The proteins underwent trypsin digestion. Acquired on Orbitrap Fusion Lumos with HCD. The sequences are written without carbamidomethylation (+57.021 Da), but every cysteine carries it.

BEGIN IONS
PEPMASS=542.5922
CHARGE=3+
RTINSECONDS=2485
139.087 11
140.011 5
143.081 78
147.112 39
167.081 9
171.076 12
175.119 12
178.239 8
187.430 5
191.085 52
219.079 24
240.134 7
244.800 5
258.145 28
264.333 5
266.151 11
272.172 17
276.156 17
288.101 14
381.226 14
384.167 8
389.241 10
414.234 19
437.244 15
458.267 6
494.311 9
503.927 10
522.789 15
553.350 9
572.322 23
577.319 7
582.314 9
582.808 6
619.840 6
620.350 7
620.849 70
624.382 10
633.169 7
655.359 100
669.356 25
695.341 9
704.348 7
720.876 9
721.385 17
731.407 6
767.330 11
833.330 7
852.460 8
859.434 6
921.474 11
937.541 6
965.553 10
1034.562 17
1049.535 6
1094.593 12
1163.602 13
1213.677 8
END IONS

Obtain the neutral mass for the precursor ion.
M = (m/z − 1.00728) × 3 = 1624.755 Da.

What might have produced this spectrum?
SMS(+79.97)PVERQELLEK, 99%

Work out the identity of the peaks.
655.359 y11-H3PO4(2+) | 620.849 y10(2+) | 191.085 a2 | 147.112 y1 | 258.145 y2-H2O | 219.079 b2 | 572.322 y9(2+) | 414.234 y10(3+) | 276.156 y2 | 522.789 y8(2+) | 288.101 b3-H3PO4 | 389.241 y3 | 695.341 y11-H2O(2+) | 720.876 y12-H3PO4(2+) | 704.348 y11(2+) | 458.267 y7(2+)